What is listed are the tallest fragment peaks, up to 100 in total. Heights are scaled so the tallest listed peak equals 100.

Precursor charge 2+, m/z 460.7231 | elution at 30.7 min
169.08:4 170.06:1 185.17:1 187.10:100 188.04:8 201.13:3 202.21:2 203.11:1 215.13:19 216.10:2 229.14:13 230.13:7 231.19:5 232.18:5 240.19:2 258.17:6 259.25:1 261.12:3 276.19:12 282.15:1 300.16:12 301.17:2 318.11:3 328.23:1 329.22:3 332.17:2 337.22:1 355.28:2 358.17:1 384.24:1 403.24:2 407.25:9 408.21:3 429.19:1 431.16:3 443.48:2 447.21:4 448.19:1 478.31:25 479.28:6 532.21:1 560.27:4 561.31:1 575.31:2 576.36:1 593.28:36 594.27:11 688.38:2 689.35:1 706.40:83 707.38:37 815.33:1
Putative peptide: DVLDAMEK
Match probability: 0.99
Theoretical neutral mass: 919.4321 Da; Precursor error: -0.5 ppm; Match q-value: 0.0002
Peak assignments: [(187.10, "a2"), (215.13, "b2"), (258.17, "y2-H2O"), (276.19, "y2"), (300.16, "a3"), (407.25, "y3"), (408.21, "y3 isotope"), (478.31, "y4"), (479.28, "y4 isotope"), (593.28, "y5"), (594.27, "y5 isotope"), (688.38, "y6-H2O"), (706.40, "y6"), (707.38, "y6 isotope")]

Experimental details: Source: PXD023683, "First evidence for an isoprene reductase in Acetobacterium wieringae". The sample: organism: enrichment culture (Acetobacterium wieringae and Comamonas sp.); material: cells; medium: H2/bicarbonate minimal medium; treatment: no isoprene; time: 10 days. The peptides come from proteins digested with trypsin. MS/MS on Orbitrap Fusion Lumos, fragmentation by HCD. Fragment tolerance: 0.5 m/z.